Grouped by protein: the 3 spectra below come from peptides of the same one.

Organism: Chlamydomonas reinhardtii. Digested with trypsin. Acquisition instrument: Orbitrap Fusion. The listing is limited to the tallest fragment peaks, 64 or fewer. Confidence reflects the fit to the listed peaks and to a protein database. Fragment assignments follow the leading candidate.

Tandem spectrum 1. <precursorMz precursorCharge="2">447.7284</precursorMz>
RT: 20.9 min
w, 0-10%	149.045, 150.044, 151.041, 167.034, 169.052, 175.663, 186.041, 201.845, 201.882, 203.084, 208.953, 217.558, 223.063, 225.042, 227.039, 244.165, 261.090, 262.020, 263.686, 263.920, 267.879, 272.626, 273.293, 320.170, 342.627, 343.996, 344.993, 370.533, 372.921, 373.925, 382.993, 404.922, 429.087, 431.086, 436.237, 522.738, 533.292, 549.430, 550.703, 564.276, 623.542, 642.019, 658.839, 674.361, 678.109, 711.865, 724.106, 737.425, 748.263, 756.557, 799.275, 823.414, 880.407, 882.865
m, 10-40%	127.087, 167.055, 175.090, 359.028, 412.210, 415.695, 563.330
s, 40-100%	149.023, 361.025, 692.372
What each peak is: y2 (244.17), y4 (563.33), y5 (692.37), y6 (823.41), y6++ (412.21), b2 (203.08), y5-H2O (674.36), a2 (175.09)
What it could be:
1) AMEYRPK - probable, 95%

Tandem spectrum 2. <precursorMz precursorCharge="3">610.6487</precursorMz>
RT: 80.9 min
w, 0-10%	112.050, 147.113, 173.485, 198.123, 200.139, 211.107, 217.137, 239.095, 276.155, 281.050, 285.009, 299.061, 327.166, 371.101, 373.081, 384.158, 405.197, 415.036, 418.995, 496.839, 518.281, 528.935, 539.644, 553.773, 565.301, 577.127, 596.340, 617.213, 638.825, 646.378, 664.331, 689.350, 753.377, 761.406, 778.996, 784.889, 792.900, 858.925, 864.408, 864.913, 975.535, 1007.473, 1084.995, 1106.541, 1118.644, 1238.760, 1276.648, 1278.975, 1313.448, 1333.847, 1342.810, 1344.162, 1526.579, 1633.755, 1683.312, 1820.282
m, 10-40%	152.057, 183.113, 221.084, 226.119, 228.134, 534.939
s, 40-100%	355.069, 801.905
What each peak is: y1 (147.11), y2 (276.16), y3 (405.20), y4 (518.28), y5 (646.38), y6 (761.41), y8 (1007.47), y9 (1106.54), y9++ (553.77), y11 (1276.65), y11++ (638.83), y12++ (689.35), y13++ (753.38), y14++ (801.91), y14+++ (534.94), y15++ (858.93), b2 (228.13), y14-H2O++ (792.90), b2-NH3 (211.11), a2 (200.14), internal-PQT (327.17), internal-PQTGLV (596.34)
What it could be:
1) LNPQTGLVDMDKLEEK - confident, 99%

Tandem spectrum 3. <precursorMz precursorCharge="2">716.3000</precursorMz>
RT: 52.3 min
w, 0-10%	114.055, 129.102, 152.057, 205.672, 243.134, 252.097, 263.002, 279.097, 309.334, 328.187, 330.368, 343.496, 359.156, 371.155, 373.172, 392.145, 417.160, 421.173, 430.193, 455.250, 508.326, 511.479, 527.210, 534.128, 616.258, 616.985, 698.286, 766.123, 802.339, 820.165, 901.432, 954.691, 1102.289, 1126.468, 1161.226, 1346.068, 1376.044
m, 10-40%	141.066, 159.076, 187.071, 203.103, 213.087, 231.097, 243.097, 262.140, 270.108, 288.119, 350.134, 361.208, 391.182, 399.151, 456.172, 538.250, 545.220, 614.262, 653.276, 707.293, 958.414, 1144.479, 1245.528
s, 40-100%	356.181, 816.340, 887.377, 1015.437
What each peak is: y2 (262.14), y3 (391.18), y4 (538.25), y5 (653.28), y6 (816.34), y7 (887.38), y8 (958.41), y9 (1015.44), y10 (1144.48), y11 (1245.53), b2 (187.07), b3 (288.12), b4 (417.16), b6 (545.22), b7 (616.26), y1-H2O (129.10), y3-H2O (373.17), y10-H2O (1126.47), y11-H2O++ (614.26), b3-H2O (270.11), b4-H2O (399.15), b5-H2O (456.17), b6-H2O (527.21), a2 (159.08), precursor-H2O++ (707.29), internal-ET-CO (203.10), internal-ET-H2O (213.09), internal-ET (231.10), internal-YD (279.10), internal-AYD (350.13), internal-TEGA (359.16), internal-DFE (392.15), internal-AAYD (421.17)
What it could be:
1) GETEGAAYDFEDK - confident, 99%

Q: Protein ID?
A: Serine hydroxymethyltransferase (CHLRE_06g293950v5, A0A2K3DQH9).

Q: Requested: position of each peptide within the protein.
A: LNPQTGLVDMDKLEEK (176-191), AMEYRPK (192-198), GETEGAAYDFEDK (284-296).

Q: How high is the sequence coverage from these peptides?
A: 36 of the 488 residues, or 7%.